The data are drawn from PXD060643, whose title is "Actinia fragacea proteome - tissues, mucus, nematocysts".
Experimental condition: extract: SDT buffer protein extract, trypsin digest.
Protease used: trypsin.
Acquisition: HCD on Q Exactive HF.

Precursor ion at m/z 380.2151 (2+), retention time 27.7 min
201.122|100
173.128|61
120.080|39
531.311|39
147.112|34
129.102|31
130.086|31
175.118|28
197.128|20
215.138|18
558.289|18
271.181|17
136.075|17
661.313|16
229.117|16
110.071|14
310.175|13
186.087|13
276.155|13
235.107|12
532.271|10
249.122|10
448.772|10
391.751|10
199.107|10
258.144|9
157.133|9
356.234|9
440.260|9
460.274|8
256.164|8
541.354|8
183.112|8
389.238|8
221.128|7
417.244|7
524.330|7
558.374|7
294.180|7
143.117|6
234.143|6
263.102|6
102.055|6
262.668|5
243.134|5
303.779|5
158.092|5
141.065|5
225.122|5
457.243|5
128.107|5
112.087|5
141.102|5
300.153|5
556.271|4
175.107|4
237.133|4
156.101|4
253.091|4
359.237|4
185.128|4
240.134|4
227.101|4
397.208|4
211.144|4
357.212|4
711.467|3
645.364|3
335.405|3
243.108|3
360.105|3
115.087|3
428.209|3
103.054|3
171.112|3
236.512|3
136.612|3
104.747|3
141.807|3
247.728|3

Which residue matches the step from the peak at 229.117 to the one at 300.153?
Between the peaks lies a gap of 71.036, matching alanine (A), for which the residue mass is 71.037.

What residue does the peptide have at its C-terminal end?
K (lysine).

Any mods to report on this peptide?
No modifications to list.

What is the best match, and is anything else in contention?
DLAALEK 0.98

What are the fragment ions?
102.055 is immonium E, 129.102 is y1-H2O, 130.086 is y1-NH3, 147.112 is y1, 201.122 is a2, 229.117 is b2, 256.164 is internal LAA, 258.144 is y2-H2O, 276.155 is y2, 300.153 is b3, 389.238 is y3, 460.274 is y4, 531.311 is y5

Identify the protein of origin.
Tubulin alpha chain (LOC116296994, A0A6P8HZX0, Actinia tenebrosa), residues 424 to 430 (other genes whose proteins hold it: 5).

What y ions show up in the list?
y1, y2, y3, y4 and y5.

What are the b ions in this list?
b2 and b3.

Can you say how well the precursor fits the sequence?
The theoretical value, m/z 380.2160, yields a relative error of -2.3 ppm.